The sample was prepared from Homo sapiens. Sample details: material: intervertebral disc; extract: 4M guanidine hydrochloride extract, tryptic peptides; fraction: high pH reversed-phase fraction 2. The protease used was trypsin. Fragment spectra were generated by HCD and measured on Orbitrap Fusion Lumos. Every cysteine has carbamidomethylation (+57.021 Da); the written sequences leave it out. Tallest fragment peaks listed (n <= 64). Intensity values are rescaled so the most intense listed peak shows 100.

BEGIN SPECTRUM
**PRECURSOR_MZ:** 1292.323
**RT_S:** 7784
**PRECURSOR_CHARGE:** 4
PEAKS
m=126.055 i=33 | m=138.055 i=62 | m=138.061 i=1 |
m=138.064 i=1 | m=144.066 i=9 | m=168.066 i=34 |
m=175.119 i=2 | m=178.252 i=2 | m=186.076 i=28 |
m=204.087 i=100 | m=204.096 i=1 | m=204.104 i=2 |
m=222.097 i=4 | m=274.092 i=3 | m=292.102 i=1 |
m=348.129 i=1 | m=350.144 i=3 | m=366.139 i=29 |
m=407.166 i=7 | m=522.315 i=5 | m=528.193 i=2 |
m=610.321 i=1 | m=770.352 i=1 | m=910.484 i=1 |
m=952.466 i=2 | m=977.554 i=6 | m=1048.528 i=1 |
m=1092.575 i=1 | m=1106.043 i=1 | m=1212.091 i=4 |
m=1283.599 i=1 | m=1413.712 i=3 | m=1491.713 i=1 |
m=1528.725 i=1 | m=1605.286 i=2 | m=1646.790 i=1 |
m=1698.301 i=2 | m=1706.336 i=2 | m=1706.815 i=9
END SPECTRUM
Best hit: none found
Neutral mass: 5165.263 Da